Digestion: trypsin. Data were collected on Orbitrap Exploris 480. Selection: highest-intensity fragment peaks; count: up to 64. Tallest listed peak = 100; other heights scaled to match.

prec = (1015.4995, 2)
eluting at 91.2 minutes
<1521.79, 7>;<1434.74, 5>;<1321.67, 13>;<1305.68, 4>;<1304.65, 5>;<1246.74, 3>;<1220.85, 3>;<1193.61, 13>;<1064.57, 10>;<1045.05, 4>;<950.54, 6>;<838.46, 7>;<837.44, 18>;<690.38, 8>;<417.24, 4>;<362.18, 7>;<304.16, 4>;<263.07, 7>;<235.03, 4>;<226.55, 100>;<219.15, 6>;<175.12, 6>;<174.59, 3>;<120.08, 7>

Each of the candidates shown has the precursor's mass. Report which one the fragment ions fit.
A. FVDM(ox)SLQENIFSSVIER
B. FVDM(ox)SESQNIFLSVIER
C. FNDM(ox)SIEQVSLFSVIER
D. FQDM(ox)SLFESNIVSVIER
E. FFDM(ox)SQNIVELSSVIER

A, i.e. FVDM(ox)SLQENIFSSVIER.

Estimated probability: 99%
Peak assignments: 175.12 (y1), 304.16 (y2), 417.24 (y3), 690.38 (y6), 837.44 (y7), 950.54 (y8), 1064.57 (y9), 1193.61 (y10), 1321.67 (y11), 1434.74 (y12), 1521.79 (y13), 362.18 (b3), 1304.65 (y11-NH3), 219.15 (a2), 263.07 (int(DM(ox))), 120.08 (immonium F)